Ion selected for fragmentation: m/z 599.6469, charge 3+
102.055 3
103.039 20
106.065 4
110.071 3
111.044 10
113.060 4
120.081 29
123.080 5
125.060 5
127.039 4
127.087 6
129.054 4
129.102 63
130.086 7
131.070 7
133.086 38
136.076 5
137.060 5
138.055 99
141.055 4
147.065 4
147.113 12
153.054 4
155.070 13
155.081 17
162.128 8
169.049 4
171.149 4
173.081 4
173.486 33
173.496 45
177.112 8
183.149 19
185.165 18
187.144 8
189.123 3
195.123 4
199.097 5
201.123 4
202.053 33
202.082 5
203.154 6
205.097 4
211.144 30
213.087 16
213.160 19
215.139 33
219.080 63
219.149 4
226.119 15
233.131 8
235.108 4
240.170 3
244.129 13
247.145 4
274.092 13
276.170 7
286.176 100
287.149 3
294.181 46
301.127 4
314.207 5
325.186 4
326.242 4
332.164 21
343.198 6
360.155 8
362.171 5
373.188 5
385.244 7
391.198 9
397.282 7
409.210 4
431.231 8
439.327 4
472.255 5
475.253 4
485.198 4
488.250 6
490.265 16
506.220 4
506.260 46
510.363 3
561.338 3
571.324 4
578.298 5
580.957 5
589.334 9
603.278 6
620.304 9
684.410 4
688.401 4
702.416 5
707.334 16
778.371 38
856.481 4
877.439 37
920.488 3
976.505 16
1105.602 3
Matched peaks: 147.113: y1, 294.181: y2, 409.210: y3, 506.260: y4, 620.304: y5, 707.334: y6, 778.371: y7, 877.439: y8, 976.505: y9, 219.080: b2, 332.164: b3, 431.231: b4, 578.298: b5, 920.488: b8, 129.102: y1-18, 130.086: y1-17, 276.170: y2-18, 391.198: y3-18, 488.250: y4-18, 603.278: y5-17, 155.081: b2-64, 343.198: internal-DKV, 360.155: internal-PDF, 362.171: internal-VFD, 475.253: internal-IVFD, 490.265: internal-VFDK, 120.081: immonium F
Proposed peptides: {"AM[Oxidation]IVFDKVVASNPDFK": "99%"}
Mods: oxidation on M2
Monoisotopic mass: 1795.9179 Da
Specificity: one end was not made by the enzyme

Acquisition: Protease used: trypsin. MS/MS on Orbitrap Fusion, fragmentation by HCD.